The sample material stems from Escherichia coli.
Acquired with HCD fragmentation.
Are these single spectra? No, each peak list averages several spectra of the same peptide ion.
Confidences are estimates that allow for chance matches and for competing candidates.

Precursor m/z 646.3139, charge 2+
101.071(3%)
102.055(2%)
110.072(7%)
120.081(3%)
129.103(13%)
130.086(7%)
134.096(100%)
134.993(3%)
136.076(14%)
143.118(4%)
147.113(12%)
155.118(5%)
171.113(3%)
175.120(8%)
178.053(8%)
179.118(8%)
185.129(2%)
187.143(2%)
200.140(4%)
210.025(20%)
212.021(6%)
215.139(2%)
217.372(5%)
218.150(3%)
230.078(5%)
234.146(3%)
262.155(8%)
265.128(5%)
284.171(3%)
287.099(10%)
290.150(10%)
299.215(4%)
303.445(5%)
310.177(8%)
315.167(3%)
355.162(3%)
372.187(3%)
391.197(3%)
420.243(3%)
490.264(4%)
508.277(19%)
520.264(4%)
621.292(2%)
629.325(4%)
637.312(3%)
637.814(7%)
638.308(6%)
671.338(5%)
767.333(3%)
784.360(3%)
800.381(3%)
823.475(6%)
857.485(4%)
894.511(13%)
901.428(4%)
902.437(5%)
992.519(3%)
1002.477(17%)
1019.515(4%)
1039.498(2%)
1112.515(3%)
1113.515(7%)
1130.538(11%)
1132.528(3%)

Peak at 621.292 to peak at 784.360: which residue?
The observed gap, 163.068, agrees with the residue mass of tyrosine (Y), 163.063.

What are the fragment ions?
101.071 [imm(Q)]; 102.055 [imm(E)]; 120.081 [imm(F)]; 129.103 [y1-H2O]; 130.086 [y1-NH3]; 134.096 [a1]; 136.076 [imm(Y)]; 147.113 [y1]; 262.155 [a2]; 290.150 [b2]; 310.177 [y2]; 391.197 [b3]; 490.264 [y4-H2O]; 508.277 [y4]; 621.292 [b5]; 637.312 [prec-H2O(2+)]; 671.338 [y5]; 767.333 [b6-NH3]; 784.360 [b6]; 800.381 [y6]; 901.428 [y7]; 902.437 [y7 M+1]; 1002.477 [y8]; 1112.515 [y9-H2O]; 1113.515 [y9-NH3]; 1130.538 [y9]

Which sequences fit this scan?
  (+14.02)-FQTTEYPTYK (confidence 99%)

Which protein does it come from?
Outer membrane protein X (ompX, P0A917), residues 113 to 122.